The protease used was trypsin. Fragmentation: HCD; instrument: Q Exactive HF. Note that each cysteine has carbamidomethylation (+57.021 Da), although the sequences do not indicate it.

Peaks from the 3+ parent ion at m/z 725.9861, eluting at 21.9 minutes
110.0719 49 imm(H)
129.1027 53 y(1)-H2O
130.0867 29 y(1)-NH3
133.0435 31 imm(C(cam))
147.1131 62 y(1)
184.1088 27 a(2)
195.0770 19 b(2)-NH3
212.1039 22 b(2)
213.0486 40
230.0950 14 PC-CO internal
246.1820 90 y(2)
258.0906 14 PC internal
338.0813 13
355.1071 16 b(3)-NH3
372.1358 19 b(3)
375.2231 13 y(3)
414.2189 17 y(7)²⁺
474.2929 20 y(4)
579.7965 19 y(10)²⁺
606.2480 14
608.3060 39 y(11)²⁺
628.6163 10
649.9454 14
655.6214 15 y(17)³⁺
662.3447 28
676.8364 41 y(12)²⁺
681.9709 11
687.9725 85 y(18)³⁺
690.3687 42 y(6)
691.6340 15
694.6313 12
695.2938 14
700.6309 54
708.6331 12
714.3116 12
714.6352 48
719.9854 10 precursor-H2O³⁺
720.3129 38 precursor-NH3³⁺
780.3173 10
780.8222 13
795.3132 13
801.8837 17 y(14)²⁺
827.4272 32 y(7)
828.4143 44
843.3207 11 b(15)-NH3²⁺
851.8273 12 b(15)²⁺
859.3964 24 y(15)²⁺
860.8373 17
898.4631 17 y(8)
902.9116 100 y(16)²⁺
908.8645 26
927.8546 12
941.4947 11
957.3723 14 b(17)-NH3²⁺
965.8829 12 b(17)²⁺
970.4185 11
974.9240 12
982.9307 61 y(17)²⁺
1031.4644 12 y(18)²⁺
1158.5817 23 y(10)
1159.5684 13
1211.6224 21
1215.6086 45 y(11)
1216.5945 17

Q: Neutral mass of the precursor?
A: The value is 2174.936 Da, the product of (m/z − 1.00728) and 3.

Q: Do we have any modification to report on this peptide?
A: None to report.

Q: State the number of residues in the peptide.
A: The peptide is 19 residues long.

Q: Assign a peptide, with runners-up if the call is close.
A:
#1 NPCSDSYHGPYAHSEVEVK (firm)